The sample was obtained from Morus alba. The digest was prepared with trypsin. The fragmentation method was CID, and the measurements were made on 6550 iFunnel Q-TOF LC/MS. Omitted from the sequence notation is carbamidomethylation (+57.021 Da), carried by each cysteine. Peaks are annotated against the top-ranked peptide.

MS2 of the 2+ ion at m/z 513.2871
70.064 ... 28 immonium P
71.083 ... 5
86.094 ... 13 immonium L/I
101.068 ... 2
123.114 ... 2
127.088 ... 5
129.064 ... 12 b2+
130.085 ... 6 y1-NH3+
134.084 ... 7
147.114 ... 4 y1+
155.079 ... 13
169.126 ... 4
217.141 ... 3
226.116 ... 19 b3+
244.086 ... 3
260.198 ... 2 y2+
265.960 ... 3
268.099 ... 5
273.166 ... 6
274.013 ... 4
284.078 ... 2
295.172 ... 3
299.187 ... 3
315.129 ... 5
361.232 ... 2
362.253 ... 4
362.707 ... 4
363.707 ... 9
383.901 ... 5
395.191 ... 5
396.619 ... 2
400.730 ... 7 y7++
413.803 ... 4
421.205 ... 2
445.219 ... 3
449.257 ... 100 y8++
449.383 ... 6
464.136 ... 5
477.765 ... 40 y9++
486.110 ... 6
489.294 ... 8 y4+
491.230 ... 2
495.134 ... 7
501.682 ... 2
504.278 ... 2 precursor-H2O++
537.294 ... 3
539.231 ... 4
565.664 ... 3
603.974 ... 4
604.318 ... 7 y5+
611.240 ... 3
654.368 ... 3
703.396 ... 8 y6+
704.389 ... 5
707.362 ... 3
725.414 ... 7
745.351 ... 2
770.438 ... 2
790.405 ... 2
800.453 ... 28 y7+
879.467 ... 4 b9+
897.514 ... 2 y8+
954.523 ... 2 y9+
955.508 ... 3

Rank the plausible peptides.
{"AGPPVDQTIK": "99%"}

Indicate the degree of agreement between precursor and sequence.
m/z calculated: 513.2849. Resulting error: +4.2 ppm.

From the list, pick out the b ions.
b2, b3 and b9.

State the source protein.
6-phosphogluconate dehydrogenase, decarboxylating (L484_026532, W9QZ41, Morus notabilis), residues 80 to 89.

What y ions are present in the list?
y1, y2, y4, y5, y6, y7, y8 and y9.